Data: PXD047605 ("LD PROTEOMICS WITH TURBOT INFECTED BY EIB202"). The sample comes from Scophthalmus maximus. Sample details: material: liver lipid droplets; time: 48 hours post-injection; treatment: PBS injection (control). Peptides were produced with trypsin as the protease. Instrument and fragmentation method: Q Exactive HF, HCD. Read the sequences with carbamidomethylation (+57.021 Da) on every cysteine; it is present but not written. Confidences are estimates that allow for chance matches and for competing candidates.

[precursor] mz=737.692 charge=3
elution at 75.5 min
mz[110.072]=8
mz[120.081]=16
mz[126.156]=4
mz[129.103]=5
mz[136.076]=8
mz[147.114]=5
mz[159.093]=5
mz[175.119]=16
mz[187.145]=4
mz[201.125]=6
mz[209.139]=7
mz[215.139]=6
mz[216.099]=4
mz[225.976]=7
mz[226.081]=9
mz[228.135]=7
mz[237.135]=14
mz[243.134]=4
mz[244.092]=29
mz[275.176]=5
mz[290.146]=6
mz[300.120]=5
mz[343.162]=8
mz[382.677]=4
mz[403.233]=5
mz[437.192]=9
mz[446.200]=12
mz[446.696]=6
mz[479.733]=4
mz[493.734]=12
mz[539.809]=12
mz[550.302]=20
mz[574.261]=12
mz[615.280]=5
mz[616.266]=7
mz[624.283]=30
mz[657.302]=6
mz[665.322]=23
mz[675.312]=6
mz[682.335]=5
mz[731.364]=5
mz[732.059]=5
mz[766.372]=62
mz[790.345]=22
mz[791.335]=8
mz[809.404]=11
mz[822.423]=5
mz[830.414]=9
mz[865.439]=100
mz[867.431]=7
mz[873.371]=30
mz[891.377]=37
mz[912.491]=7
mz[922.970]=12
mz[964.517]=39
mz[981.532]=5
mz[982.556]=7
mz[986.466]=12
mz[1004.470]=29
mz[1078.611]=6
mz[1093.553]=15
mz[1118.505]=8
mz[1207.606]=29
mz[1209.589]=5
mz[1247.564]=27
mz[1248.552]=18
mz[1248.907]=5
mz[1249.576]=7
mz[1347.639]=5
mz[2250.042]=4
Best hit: HVSSYTDTINEVVTDFIDR
Confidence in the match: high, 99%
Mods: none | Molecular formula: C96H147N25O35 | Monoisotopic mass: 2210.0491 Da | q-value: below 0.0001
Annotation: 175.119 -> y1, 290.146 -> y2, 403.233 -> y3, 550.302 -> y4, 665.322 -> y5, 766.372 -> y6, 865.439 -> y7, 964.517 -> y8, 1093.553 -> y9, 1207.606 -> y10, 237.135 -> b2, 574.261 -> b5, 675.312 -> b6, 790.345 -> b7, 891.377 -> b8, 446.200 -> b8 2+, 1004.470 -> b9, 1118.505 -> b10, 1247.564 -> b11, 624.283 -> b11 2+, 657.302 -> b6-H2O, 873.371 -> b8-H2O, 437.192 -> b8-H2O 2+, 986.466 -> b9-H2O, 493.734 -> b9-H2O 2+, 615.280 -> b11-H2O 2+, 209.139 -> a2, 187.145 -> internal TI-CO, 201.125 -> internal VT, 215.139 -> internal TI, 216.099 -> internal NE-CO, 226.081 -> internal NE-H2O, 228.135 -> internal IN, 244.092 -> internal NE, 343.162 -> internal NEV, 110.072 -> H immonium, 120.081 -> F immonium, 136.076 -> Y immonium